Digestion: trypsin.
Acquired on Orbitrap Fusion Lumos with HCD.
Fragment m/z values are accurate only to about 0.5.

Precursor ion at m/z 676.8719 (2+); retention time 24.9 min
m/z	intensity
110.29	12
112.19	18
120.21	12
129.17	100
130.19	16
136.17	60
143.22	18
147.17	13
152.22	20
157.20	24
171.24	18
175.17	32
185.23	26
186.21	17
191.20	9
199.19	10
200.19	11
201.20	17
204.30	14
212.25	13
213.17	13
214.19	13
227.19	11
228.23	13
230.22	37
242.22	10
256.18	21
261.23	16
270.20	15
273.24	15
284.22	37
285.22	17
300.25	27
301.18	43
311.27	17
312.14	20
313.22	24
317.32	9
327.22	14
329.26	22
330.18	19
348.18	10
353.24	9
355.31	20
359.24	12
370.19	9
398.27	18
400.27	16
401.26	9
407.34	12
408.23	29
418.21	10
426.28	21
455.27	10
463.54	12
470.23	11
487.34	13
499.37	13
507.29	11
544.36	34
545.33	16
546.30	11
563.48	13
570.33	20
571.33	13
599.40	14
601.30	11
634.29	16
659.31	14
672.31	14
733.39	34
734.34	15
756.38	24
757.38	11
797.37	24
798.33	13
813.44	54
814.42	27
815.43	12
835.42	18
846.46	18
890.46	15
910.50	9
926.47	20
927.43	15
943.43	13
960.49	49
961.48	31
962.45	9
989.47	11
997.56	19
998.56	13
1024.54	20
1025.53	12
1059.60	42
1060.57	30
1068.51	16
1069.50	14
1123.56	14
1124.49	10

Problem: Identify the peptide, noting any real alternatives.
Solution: TKVNLYALM(ox)QR
Probability correct: 0.99

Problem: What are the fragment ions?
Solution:
- 136.17: immonium Y
- 157.20: y1-H2O
- 175.17: y1
- 212.25: b2-H2O
- 213.17: b2-NH3
- 230.22: b2
- 301.18: a3
- 311.27: b3-H2O
- 312.14: b3-NH3
- 329.26: b3
- 426.28: b4-NH3
- 563.48: y4
- 634.29: y5
- 797.37: y6
- 798.33: y6 M+1
- 910.50: y7
- 1024.54: y8
- 1025.53: y8 M+1
- 1123.56: y9
- 1124.49: y9 M+1